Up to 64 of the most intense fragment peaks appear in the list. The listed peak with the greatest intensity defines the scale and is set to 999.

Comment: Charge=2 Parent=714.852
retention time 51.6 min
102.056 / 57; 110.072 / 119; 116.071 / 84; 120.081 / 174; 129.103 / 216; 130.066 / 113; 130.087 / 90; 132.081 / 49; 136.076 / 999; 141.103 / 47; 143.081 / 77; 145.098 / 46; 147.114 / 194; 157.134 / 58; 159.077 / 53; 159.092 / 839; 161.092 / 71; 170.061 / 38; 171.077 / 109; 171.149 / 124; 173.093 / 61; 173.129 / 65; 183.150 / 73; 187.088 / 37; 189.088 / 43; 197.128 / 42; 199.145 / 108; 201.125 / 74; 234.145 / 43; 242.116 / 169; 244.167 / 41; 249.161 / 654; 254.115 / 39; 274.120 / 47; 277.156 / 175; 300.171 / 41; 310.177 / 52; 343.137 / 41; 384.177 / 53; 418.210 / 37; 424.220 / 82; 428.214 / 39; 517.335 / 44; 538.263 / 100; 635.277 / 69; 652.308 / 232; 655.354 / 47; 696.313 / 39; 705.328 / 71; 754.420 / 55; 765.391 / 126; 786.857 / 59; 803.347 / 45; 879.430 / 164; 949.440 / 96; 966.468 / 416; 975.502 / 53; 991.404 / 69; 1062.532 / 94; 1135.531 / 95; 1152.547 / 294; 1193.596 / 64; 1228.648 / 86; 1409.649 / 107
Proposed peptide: YLWSNINNNYK [firm]
Modified residues: none; Calculated monoisotopic mass: 1427.6834 Da; Taxon: Saccharomyces cerevisiae; Observed mass: 1427.689 Da
Explained peaks:
102.056 / 57 "?"; 110.072 / 119 "?"; 116.071 / 84 "?"; 120.081 / 174 "?"; 129.103 / 216 "y1-H2O"; 130.066 / 113 "?"; 130.087 / 90 "y1-NH3"; 132.081 / 49 "?"; 136.076 / 999 "Y immonium"; 141.103 / 47 "?"; 143.081 / 77 "?"; 145.098 / 46 "?"; 147.114 / 194 "y1"; 157.134 / 58 "?"; 159.077 / 53 "?"; 159.092 / 839 "W immonium"; 161.092 / 71 "?"; 170.061 / 38 "?"; 171.077 / 109 "?"; 171.149 / 124 "?"; 173.093 / 61 "?"; 173.129 / 65 "?"; 183.150 / 73 "?"; 187.088 / 37 "?"; 189.088 / 43 "?"; 197.128 / 42 "?"; 199.145 / 108 "?"; 201.125 / 74 "?"; 234.145 / 43 "?"; 242.116 / 169 "?"; 244.167 / 41 "?"; 249.161 / 654 "a2"; 254.115 / 39 "?"; 274.120 / 47 "int. WS"; 277.156 / 175 "b2"; 300.171 / 41 "int. LW"; 310.177 / 52 "y2"; 343.137 / 41 "int. NNN"; 384.177 / 53 "?"; 418.210 / 37 "?"; 424.220 / 82 "y3"; 428.214 / 39 "?"; 517.335 / 44 "?"; 538.263 / 100 "y4"; 635.277 / 69 "y5-NH3"; 652.308 / 232 "y5"; 655.354 / 47 "?"; 696.313 / 39 "?"; 705.328 / 71 "?"; 754.420 / 55 "?"; 765.391 / 126 "y6"; 786.857 / 59 "?"; 803.347 / 45 "?"; 879.430 / 164 "y7"; 949.440 / 96 "y8-NH3"; 966.468 / 416 "y8"; 975.502 / 53 "?"; 991.404 / 69 "?"; 1062.532 / 94 "?"; 1135.531 / 95 "y9-NH3"; 1152.547 / 294 "y9"; 1193.596 / 64 "?"; 1228.648 / 86 "?"; 1409.649 / 107 "?"

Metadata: Taxon: Saccharomyces cerevisiae. The sample: material: mitochondria; genotype: wild type; method: Orbitrap Exploris 480, DDA positive mode. The proteins had been digested by trypsin. Fragmentation = HCD.